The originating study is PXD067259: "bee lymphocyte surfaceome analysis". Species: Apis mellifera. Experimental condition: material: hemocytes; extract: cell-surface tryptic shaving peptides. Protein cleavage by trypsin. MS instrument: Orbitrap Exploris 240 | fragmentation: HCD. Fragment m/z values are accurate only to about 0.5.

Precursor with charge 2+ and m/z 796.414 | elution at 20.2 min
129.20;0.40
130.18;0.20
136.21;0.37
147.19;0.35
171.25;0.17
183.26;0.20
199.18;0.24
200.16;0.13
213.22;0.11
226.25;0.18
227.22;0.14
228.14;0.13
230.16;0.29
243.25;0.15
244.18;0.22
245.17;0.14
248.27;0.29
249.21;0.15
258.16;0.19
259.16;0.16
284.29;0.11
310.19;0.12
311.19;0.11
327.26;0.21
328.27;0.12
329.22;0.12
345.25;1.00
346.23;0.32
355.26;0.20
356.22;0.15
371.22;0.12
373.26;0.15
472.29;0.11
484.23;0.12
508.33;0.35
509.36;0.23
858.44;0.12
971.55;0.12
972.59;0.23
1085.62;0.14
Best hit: KDEVQEEIIYPTK - confident, 99%
Bond coverage: 8 of 12
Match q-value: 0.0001
What each peak is:
129.20,y1-H2O+
136.21,immonium Y
147.19,y1+
226.25,b2-H2O+
230.16,y2-H2O+
244.18,b2+
248.27,y2+
327.26,y3-H2O+
345.25,y3+ or a3+
355.26,b3-H2O+
373.26,b3+
472.29,b4+
508.33,y4+
858.44,b7+
971.55,b8+